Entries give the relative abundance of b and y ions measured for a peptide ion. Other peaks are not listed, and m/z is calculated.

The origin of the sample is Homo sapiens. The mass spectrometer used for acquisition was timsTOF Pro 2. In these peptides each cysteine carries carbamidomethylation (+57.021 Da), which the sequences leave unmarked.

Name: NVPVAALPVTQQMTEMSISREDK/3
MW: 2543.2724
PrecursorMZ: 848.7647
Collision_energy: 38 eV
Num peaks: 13
552.3140 47 b6
665.3981 57 b7
834.4316 90 y7
891.9217 97 y15(2+)
940.4481 79 y16(2+)
965.4720 13 y8
996.9901 87 y17(2+)
1032.5087 45 y18(2+)
1068.0272 100 y19(2+)
1094.5146 55 y9
1117.5614 63 y20(2+)
1166.0878 93 y21(2+)
1195.5624 95 y10

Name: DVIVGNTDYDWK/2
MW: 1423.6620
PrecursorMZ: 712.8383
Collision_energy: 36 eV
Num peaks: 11
328.1867 62 b3
333.1921 77 y2
448.2191 51 y3
598.3195 100 b6
611.2824 50 y4
726.3093 52 y5
827.3570 93 y6
941.4000 45 y7
998.4214 71 y8
1097.4899 77 y9
1210.5739 22 y10

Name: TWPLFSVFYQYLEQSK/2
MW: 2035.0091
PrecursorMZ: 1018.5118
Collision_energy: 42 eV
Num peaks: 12
288.1343 100 b2
491.2460 22 y4
645.3395 21 b5
732.3715 19 b6
767.3934 35 y6
831.4399 17 b7
895.4520 34 y7
1058.5153 21 y8
1205.5837 15 y9
1391.6842 39 y11
1432.6936 28 b11
1538.7526 14 y12

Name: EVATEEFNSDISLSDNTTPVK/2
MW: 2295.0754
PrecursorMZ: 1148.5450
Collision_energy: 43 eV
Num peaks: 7
444.2816 75 y4
861.4312 75 y8
974.5153 82 y9
1007.4316 48 b9
1061.5474 89 y10
1122.4586 100 b10
1235.5426 86 b11

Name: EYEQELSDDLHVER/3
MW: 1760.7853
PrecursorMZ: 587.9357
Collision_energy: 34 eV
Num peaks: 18
270.6481 49 y4(2+)
293.1132 53 b2
304.1616 28 y2
384.7036 33 y6(2+)
403.2299 57 y3
442.2170 54 y7(2+)
485.7331 57 y8(2+)
540.2889 100 y4
542.2751 44 y9(2+)
606.7964 47 y10(2+)
653.3729 39 y5
679.2570 13 b5
768.3999 34 y6
792.3410 13 b6
883.4268 34 y7
970.4589 47 y8
1083.5430 23 y9
1212.5854 5 y10

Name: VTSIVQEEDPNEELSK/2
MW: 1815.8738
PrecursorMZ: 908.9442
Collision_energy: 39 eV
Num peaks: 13
347.2289 77 y3
401.2395 75 b4
500.3079 65 b5
628.3665 8 b6
757.4091 66 b7
816.4098 100 y7
886.4517 54 b8
931.4367 39 y8
1001.4786 30 b9
1060.4794 40 y9
1189.5219 46 y10
1317.5804 34 y11
1416.6489 21 y12

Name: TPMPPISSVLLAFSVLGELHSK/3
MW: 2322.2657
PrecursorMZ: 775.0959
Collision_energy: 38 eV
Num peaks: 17
234.1448 53 y2
392.2216 100 y7(2+)
484.2878 69 y4
524.2537 58 b5
670.3519 30 y6
724.3698 57 b7
783.4359 91 y7
811.4019 88 b8
882.5043 84 y8
910.4703 32 b9
969.5364 55 y9
997.5697 83 y19(2+)
1023.5543 60 b10
1116.6047 51 y10
1136.6384 65 b11
1187.6418 56 y11
1207.6755 69 b12

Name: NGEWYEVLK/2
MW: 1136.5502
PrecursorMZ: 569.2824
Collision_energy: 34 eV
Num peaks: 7
359.2653 54 y3
488.3079 10 y4
650.2569 42 b5
651.3712 100 y5
837.4505 88 y6
966.4931 13 y7
1023.5146 21 y8

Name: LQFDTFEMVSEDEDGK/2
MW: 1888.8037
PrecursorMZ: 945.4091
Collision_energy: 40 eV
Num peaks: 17
242.1499 100 b2
448.2038 53 y4
504.2453 68 b4
563.2308 39 y5
605.2930 56 b5
692.2733 31 y6
752.3614 8 b6
779.3054 84 y7
878.3738 40 y8
881.4040 17 b7
1009.4142 58 y9
1012.4445 37 b8
1111.5128 32 b9
1138.4569 24 y10
1285.5253 17 y11
1386.5730 33 y12
1648.6683 24 y14

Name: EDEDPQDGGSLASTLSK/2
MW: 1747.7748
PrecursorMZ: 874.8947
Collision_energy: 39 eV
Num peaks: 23
234.1448 100 y2
245.0768 94 b2
347.2289 63 y3
448.2766 68 y4
489.1464 96 b4
535.3086 95 y5
586.1991 59 b5
606.3457 60 y6
714.2577 55 b6
719.4298 12 y7
806.4618 9 y8
829.2846 50 b7
863.4833 73 y9
886.3061 38 b8
920.5048 75 y10
943.3276 89 b9
1030.3596 53 b10
1035.5317 42 y11
1143.4436 52 b11
1163.5902 21 y12
1214.4807 73 b12
1260.6431 42 y13
1375.6699 9 y14

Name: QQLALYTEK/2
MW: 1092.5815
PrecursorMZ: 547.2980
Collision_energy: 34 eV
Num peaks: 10
257.1244 25 b2
276.1554 41 y2
370.2085 37 b3
377.2031 73 y3
540.2664 72 y4
653.3505 72 y5
724.3876 100 y6
818.4407 25 b7
837.4716 25 y7
965.5302 7 y8